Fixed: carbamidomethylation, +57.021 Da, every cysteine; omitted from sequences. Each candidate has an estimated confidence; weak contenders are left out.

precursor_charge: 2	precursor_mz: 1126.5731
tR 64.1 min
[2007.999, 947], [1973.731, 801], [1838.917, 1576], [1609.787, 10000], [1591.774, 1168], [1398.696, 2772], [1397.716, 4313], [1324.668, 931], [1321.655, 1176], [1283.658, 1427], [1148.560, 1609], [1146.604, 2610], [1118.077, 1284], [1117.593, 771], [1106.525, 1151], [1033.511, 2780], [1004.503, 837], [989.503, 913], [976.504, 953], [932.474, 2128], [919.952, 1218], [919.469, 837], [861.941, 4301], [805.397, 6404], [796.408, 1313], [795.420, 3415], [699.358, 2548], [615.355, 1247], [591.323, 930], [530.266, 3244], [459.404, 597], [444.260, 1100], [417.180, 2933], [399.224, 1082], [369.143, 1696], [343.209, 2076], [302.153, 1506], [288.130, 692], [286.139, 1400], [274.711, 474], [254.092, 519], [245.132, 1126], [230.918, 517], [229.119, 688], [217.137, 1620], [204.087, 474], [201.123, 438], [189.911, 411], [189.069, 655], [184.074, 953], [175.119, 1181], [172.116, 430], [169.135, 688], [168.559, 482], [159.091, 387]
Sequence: IMGLDLPDGGHLTHGFFTPAR - very high
Mods: none; Formula: C102H154N28O28S; Theoretical neutral mass: 2251.1208 Da; Share of listed intensity explained: 71%; Precursor neutral mass: 2251.132 Da; Order not fixed by the main ion series: I1-M2, L4-D5, P7-D8, G15-F16, P19-A20
Matched peaks: y1 +R = 175.12, y3 +PA = 343.21, y4 +T = 444.26, y5 +F = 591.32, y7 +GF = 795.42, y8 +H = 932.47, y9 +T = 1033.51, y10 +L = 1146.60, y11 +H = 1283.66, y13 +GG = 1397.72, y13++ = 699.36, y15 +PD = 1609.79, y15++ = 805.40, y16++ +L = 861.94, y19 +GLD = 2008.00, y19++ = 1004.50, b2 +IM = 245.13, b3 +G = 302.15, b5 +LD = 530.27, b11 = 1106.53, y15-H2O = 1591.77, a2 = 217.14, MG internal = 189.07, LD-CO internal = 201.12, LD internal = 229.12, GLD internal = 286.14, GLDL internal = 399.22, MGLD internal = 417.18

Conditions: Protein cleavage by trypsin. Which fragmentation method? HCD.